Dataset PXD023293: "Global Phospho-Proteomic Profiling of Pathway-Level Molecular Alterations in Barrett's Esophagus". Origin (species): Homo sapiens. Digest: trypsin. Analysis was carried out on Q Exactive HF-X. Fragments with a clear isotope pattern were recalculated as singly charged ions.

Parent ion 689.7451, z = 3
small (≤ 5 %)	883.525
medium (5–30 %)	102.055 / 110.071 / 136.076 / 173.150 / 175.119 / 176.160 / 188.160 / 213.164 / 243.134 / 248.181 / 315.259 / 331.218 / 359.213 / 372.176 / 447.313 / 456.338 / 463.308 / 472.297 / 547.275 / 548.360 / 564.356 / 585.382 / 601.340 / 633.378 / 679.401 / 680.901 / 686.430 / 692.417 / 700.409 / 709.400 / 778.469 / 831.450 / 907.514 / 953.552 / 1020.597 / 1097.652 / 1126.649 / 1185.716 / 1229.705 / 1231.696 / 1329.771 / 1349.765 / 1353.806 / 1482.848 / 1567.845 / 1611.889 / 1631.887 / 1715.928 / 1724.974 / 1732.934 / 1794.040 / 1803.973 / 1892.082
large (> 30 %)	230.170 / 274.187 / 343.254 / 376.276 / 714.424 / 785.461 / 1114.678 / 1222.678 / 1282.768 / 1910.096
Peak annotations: 102.055 is immonium E | 175.119 is y1 | 230.170 is intact tag | 243.134 is int(IE) | 274.187 is y2 | 315.259 is a1 | 343.254 is b1 | 372.176 is int(IEE) | 456.338 is b2 | 472.297 is y6-NH3++ | 585.382 is b3 | 633.378 is y10-NH3++ | 686.430 is a4 | 714.424 is b4 | 785.461 is b5 | 953.552 is b7 | 1097.652 is y8-NH3 | 1114.678 is y8 | 1185.716 is y9 | 1282.768 is y10 | 1353.806 is y11 | 1482.848 is y12 | 1611.889 is y13 | 1724.974 is y14 | 1794.040 is b13
Proposed peptides:
1) (+229.16)-IIEEAPAPGIK(+229.16)SEVR	99%
Molecular formula: C87[13C]8H161N21[15N]2O27
Calculated monoisotopic mass: 2066.2141 Da
Explained intensity: 53%
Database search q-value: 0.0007
Protein: Methylcrotonoyl-CoA carboxylase subunit alpha, mitochondrial (MCCC1, Q96RQ3)
Protein positions: 285-299
Species: Homo sapiens
Order not fixed by the main ion series: P8-E13